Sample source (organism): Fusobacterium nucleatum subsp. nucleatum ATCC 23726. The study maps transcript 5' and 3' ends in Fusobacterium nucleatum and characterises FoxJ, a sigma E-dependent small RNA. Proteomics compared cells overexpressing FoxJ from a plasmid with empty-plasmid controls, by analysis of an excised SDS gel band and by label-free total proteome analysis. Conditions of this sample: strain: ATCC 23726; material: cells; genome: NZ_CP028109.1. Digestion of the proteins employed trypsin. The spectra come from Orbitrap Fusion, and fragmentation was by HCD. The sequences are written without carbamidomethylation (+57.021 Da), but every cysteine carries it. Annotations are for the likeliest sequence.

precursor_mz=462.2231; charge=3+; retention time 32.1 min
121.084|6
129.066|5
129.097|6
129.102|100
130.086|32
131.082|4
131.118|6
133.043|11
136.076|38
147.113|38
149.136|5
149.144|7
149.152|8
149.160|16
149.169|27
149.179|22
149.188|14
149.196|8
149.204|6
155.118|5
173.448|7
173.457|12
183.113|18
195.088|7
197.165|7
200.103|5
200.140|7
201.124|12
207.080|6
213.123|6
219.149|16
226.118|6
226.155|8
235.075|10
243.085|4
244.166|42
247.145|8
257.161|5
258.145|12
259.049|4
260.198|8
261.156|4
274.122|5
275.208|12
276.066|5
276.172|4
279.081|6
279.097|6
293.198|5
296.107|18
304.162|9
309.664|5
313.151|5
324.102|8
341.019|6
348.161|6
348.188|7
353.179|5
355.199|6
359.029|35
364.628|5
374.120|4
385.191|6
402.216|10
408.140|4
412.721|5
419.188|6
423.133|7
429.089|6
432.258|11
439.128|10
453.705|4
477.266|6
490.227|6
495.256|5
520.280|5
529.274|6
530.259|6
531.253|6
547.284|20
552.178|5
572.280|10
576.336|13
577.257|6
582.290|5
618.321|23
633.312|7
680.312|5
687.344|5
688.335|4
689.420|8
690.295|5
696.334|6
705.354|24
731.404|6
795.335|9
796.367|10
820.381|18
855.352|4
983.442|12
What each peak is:
y1 +K: 147.113
y3 +RE: 432.258
y4 +D: 547.284
y5 +A: 618.321
y5^2: 309.664
y6 +S: 705.354
y6^2: 353.179
y7 +D: 820.381
y8 +Y: 983.442
b3 +KLC: 402.216
b5 +YD: 680.312
y1-H2O: 129.102
y1-NH3: 130.086
y2-H2O: 258.145
y4-H2O: 529.274
y4-NH3: 530.259
y6-H2O: 687.344
b3-NH3: 385.191
int. CYD: 439.128
imm. C(cam): 133.043
imm. Y: 136.076
Match: KLCYDSADREK
Estimated confidence: firm, 99%
Other candidates: none
Molecular formula: C57H93N17O21S | Calculated monoisotopic mass: 1383.6453 Da | Error: +1.6 ppm | Share of listed intensity explained: 38% | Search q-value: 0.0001